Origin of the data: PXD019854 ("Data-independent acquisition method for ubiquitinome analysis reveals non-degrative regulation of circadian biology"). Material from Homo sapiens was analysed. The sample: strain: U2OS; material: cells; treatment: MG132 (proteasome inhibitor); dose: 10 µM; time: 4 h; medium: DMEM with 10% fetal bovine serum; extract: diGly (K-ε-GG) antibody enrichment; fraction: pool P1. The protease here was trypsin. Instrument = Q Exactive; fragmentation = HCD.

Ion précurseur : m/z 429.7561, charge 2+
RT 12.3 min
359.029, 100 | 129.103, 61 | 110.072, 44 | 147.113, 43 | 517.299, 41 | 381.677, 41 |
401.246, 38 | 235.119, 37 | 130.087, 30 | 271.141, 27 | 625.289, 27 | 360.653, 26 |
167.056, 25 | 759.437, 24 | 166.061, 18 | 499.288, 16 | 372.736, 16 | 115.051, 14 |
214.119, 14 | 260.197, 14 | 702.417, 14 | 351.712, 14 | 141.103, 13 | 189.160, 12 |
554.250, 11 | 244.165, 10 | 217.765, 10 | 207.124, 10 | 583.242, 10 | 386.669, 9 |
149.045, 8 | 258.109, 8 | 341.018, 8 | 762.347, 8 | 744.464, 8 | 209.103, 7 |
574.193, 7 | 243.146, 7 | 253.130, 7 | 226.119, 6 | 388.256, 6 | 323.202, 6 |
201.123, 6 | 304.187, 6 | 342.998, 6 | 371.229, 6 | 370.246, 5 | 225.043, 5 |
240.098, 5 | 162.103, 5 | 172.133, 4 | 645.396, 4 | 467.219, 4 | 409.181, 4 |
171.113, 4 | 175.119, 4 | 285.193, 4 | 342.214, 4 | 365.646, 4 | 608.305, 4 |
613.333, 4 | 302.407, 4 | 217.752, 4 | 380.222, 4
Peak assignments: 147.113 (y1) | 260.197 (y2) | 388.256 (y3) | 517.299 (y4) | 744.464 (y6) | 372.736 (y6^2+) | 243.146 (b2) | 342.214 (b3) | 129.103 (y1-H2O) | 130.087 (y1-NH3) | 370.246 (y3-H2O) | 371.229 (y3-NH3) | 499.288 (y4-H2O) | 226.119 (b2-NH3)
Proposed sequence: NKVEQLK
Assignment confidence: high, 99%
Monoisotopic mass: 857.4971 Da
Precursor mass error: +0.7 ppm
Backbone bonds with an ion: 6 of 6
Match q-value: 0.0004
Organism: Homo sapiens
Order taken from the database: none